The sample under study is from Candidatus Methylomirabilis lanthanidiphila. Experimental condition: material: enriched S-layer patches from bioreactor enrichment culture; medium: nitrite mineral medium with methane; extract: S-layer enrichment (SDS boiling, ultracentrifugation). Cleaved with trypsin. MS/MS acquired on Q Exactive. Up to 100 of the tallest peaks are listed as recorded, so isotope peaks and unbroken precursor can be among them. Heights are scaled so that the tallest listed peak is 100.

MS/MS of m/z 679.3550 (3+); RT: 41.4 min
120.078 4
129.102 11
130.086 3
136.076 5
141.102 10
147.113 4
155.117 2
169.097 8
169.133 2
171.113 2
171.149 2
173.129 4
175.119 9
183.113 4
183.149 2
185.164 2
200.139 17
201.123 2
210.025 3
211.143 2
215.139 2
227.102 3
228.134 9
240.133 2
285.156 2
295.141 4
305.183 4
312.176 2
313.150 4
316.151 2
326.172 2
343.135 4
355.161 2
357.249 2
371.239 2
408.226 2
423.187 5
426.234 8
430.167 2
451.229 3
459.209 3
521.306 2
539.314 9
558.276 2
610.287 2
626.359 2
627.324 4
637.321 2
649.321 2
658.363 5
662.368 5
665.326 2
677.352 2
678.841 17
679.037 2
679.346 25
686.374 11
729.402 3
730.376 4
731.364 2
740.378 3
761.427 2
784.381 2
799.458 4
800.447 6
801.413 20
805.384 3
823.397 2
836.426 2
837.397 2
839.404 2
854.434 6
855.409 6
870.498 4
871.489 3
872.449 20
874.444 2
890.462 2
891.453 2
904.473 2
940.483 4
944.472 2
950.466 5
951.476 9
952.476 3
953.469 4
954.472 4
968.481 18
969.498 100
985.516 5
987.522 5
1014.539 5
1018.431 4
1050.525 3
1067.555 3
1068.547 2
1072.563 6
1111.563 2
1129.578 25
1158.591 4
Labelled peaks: y1 (147.113), y3 (305.183), y7 (730.376), y8 (801.413), y9 (872.449), y10 (969.498), y15^2 (677.352), b2 (211.143), b4 (426.234), b5 (539.314), b6 (626.359), b10 (854.434), b11 (968.481), b12 (1067.555), y1-H2O (129.102), y1-NH3 (130.086), y4-NH3^2 (201.123), y8-NH3 (784.381), y9-NH3 (855.409), y10-H2O (951.476), y17-H2O^2 (740.378), y21-NH3^2 (953.469), b4-H2O (408.226), b5-H2O (521.306), b10-H2O (836.426), b10-NH3 (837.397), b11-H2O (950.466), b12-NH3 (1050.525), a2 (183.149), a11 (940.483), int PA-CO (141.102), int PA (169.097), int LG (171.113), int TL (215.139), int PAA (240.133), int PNT-H2O (295.141), int PNT (313.150), y10-H2O+i (952.476)
Rank 1: LPNTLSGGGGNVPAAD(-h2o)NTLGTK - 45%; LPNTLSGGGGNVPAADNT(-h2o)LGTK - 40%
Species: Candidatus Methylomirabilis | Measured neutral mass: 2035.043 Da